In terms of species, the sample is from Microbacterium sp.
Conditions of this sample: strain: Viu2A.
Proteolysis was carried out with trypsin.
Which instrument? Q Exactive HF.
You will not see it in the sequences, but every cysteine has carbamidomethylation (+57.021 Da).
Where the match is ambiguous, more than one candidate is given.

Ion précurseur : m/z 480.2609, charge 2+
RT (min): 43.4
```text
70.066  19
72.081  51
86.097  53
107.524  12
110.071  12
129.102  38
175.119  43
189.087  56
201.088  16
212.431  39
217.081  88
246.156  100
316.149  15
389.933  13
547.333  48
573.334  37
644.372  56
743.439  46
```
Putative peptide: SEVAVLDAR (confident, 99%)
PTMs: none; Calculated monoisotopic mass: 958.5084 Da; Mass error: -1.2 ppm; Explained intensity: 74%; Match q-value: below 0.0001; Observed mass: 958.507 Da; Order not shown by the fragments: S1-E2, V5-D7
Fragment assignments:
72.081: imm V
86.097: imm L/I
175.119: y1
189.087: a2
217.081: b2
246.156: y2
316.149: b3
573.334: y5
644.372: y6
743.439: y7